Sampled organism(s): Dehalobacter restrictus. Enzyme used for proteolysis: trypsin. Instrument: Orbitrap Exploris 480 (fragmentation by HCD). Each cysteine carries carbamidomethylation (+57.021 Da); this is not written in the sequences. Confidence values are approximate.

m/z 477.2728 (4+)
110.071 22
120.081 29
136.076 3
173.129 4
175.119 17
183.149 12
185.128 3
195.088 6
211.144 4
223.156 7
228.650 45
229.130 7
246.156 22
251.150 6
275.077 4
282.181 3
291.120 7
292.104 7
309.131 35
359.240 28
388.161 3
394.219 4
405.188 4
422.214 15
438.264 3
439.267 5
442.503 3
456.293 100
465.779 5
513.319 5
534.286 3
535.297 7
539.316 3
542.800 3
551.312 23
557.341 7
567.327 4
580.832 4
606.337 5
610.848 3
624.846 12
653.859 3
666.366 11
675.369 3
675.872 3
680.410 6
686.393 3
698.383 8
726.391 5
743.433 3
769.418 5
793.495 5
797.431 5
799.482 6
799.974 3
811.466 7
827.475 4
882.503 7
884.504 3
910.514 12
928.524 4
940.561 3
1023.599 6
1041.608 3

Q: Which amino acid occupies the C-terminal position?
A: R = arginine.

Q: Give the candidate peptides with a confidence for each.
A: NGHILALRPEFTTPIAR
Posterior probability: 0.99

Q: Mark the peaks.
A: 110.071: imm(H), 120.081: imm(F), 175.119: y1, 183.149: internal PI-28, 185.128: internal LA, 195.088: internal GH, 211.144: internal PI, 223.156: internal HI-28, 228.650: y4(2+), 229.130: y2-17, 246.156: y2, 251.150: internal HI, 282.181: internal PIA, 291.120: b3-18, 292.104: b3-17, 309.131: b3, 359.240: y3, 394.219: a4, 405.188: b4-17, 422.214: b4, 438.264: b8(2+), 439.267: y4-17, 456.293: y4, 535.297: b5, 542.800: b10-17(2+), 551.312: b10(2+), 557.341: y5, 606.337: b6, 624.846: b11(2+), 666.366: b12-18(2+), 675.369: b12(2+), 675.872: b12(2+)+i, 686.393: y12(2+), 799.482: y14(2+)

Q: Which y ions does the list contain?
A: y1, y2, y3, y4, y5, y12 and y14.

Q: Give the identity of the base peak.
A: The signal at m/z 456.293 corresponds to y4, namely the last 4 residues (PIAR), charge 1+.